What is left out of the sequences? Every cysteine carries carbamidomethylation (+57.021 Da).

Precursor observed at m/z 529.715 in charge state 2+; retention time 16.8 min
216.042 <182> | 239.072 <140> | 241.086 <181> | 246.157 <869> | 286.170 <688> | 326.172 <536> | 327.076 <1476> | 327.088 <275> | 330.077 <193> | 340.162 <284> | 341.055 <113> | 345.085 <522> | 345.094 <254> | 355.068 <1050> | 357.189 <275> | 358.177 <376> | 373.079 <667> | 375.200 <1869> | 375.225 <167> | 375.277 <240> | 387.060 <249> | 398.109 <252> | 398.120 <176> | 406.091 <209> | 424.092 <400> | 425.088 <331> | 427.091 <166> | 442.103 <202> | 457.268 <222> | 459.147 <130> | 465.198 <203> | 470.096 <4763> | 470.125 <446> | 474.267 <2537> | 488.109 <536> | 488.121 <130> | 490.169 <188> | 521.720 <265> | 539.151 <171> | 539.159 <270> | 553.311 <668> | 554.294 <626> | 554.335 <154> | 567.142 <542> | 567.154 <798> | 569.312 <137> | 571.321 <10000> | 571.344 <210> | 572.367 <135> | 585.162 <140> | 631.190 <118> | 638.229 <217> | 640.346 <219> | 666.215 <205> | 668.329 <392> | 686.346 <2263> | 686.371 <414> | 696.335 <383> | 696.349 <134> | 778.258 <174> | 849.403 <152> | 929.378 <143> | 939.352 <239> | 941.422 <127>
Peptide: EY[Phospho]DPVEAR (firm)
Modified residues: phosphorylation on Y2; Chemical formula: C42H64N11O19P; Backbone bonds with an ion: 6 of 7; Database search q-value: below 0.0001; Protein: Microtubule-associated protein RP/EB family member 2 (MAPRE2, Q15555); Protein's organism: Homo sapiens; Stretches of unproven order: A7-R8
Marked peaks: 246.157 = y(2) +AR; 375.200 = y(3) +E; 474.267 = y(4) +V; 571.321 = y(5) +P; 686.346 = y(6) +D; 929.378 = y(7) +Y[Phospho]; 465.198 = y(7)²⁺; 373.079 = b(2) +EY[Phospho]; 488.109 = b(3) +D; 585.162 = b(4) +P; 357.189 = y(3)-H2O; 358.177 = y(3)-NH3; 553.311 = y(5)-H2O; 554.294 = y(5)-NH3; 668.329 = y(6)-H2O; 355.068 = b(2)-H2O; 470.096 = b(3)-H2O; 567.154 = b(4)-H2O; 666.215 = b(5)-H2O; 345.085 = a(2); 326.172 = internal-PVE; 216.042 = Y(ph) immonium

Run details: Taxonomy: Homo sapiens. The sample: strain: HEK293T; material: cell lysate; extract: TiO2 phosphopeptide enrichment. The proteins had been digested by trypsin.